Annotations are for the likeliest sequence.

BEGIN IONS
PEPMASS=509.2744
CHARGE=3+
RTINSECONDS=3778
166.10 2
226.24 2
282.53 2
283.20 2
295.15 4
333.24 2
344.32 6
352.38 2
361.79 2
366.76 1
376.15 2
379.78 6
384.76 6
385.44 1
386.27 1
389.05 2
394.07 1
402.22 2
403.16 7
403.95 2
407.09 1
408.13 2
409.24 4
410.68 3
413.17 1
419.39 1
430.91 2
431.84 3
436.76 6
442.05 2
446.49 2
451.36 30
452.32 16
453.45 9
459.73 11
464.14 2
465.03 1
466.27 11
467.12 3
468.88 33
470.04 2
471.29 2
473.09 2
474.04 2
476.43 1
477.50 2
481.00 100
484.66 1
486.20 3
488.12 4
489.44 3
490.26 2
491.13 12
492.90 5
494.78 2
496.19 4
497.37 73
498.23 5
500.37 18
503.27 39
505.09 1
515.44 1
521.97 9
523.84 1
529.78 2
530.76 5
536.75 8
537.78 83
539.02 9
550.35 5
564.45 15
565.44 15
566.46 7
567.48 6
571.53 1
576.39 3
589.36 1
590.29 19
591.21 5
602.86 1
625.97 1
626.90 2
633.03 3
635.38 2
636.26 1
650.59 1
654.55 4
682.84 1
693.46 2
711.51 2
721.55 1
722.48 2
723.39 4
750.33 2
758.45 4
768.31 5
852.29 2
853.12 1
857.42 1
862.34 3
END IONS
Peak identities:
m/z 384.76: y8++
m/z 409.24: y3
m/z 459.73: y10-H2O++
m/z 466.27: y4
m/z 467.12: y4 isotope
m/z 468.88: y10++
m/z 491.13: b1
m/z 503.27: prec-H2O+++
m/z 521.97: b8-H2O++
m/z 590.29: b2
m/z 591.21: b2 isotope
m/z 758.45: b4
m/z 768.31: y8
Hits:
- [TMTpro]-WVPAGGSTGFSR, high
Share of listed intensity explained: 22% | Cleavages seen: 5 of 11

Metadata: Source organism: Homo sapiens. Sample details: material: cultured cells; health: pancreatic ductal adenocarcinoma (KRAS mutant); extract: total peptides (global proteome); multiplexed conditions: SCH772984 1 uM vs vehicle (DMSO), 1 h and 24 h; fraction: 16. The digest was prepared with trypsin. Fragmentation by CID; spectra measured on Orbitrap Fusion Lumos. MS2 resolution: low (0.5 m/z tolerance).